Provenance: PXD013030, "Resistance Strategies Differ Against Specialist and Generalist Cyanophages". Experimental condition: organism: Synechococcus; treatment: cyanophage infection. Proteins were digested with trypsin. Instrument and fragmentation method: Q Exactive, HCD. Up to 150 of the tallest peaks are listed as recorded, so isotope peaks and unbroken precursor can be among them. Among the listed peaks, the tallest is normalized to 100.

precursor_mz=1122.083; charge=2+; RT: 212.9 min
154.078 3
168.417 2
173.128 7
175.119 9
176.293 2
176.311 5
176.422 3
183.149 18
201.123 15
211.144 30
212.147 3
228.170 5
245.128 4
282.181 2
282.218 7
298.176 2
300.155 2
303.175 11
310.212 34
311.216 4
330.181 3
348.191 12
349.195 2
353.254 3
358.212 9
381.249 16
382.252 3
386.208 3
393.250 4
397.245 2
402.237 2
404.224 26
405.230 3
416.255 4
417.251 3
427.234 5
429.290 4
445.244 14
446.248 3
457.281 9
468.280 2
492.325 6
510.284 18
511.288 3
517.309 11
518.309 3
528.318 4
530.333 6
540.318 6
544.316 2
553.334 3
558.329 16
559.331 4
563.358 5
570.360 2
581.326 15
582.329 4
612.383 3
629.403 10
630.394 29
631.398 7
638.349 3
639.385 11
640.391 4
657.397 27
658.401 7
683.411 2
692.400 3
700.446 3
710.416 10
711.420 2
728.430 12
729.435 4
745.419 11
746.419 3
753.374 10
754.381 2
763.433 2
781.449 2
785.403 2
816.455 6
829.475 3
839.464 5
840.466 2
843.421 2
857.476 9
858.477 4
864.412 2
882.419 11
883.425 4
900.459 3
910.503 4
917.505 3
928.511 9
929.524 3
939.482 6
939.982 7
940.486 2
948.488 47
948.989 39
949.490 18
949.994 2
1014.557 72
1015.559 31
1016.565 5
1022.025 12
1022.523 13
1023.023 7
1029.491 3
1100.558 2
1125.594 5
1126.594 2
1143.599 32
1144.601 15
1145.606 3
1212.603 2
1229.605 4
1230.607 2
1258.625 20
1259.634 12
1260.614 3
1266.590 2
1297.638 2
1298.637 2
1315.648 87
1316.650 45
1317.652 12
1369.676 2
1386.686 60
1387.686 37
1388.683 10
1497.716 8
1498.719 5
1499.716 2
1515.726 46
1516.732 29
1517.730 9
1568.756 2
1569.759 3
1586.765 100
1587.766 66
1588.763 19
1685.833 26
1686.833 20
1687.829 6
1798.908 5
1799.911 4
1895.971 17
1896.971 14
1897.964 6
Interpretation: ALFPIVDAASDEPTADLLTQR 98%
Theoretical neutral mass: 2242.1481 Da
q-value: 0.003
Residues the ladder does not order: A1-S10
Fragment ions: 175.12 y1+, 300.16 internal ADL, 303.18 y2+, 310.21 internal PIV, 311.22 internal PIV isotope, 358.21 internal LFP, 404.22 y3+, 405.23 y3+ isotope, 457.28 internal FPIV, 517.31 y4+, 518.31 y4+ isotope, 612.38 y5-H2O+, 630.39 y5+, 631.40 y5+ isotope, 745.42 y6+, 746.42 y6+ isotope, 816.46 y7+, 917.51 y8+, 1014.56 y9+, 1015.56 y9+ isotope, 1016.57 y9+ 2nd isotope, 1100.56 b11+, 1125.59 y10-H2O+, 1126.59 y10-H2O+ isotope, 1143.60 y10+, 1144.60 y10+ isotope, 1145.61 y10+ 2nd isotope, 1229.61 b12+, 1230.61 b12+ isotope, 1258.63 y11+, 1259.63 y11+ isotope